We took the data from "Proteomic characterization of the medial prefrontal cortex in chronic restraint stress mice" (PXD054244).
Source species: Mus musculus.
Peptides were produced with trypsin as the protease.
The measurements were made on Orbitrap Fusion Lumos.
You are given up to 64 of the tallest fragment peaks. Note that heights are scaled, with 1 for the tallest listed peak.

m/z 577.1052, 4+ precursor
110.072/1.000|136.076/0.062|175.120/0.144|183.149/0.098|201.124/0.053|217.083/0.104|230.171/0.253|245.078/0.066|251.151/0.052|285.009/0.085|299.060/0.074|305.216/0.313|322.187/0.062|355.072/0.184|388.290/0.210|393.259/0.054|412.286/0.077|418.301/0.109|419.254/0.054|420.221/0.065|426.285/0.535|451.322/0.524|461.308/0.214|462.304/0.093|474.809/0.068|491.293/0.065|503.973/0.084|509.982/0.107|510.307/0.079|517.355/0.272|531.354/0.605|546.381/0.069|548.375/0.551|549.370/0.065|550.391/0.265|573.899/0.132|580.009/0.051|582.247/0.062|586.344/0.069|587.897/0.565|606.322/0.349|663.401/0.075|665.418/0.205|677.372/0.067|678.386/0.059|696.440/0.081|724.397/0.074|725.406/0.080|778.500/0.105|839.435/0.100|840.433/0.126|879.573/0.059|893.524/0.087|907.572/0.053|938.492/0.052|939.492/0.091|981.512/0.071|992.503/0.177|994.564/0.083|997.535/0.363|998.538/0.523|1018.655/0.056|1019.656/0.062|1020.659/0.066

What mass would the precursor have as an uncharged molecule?
2304.392 Da. Working: subtract the proton mass 1.00728 from the m/z, then multiply by 4.

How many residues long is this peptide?
12 residues long.

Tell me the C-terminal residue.
Lysine (K)

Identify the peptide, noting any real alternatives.
1. [TMTpro]-NK[TMTpro]PILHTDLDVK[TMTpro]: 90%

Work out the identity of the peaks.
imm. H 110.072; b4^2 531.354; b5^2 587.897; b2^2 426.285; y1 451.322; cleaved tag 305.216; y2 550.391; y3 665.418; b8^3 509.982; y4 778.500; y5 893.524; b3^2 474.809; b1 419.254

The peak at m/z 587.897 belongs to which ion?
m/z 587.897: b5^2, the first 5 residues (NKPIL), charge 2+.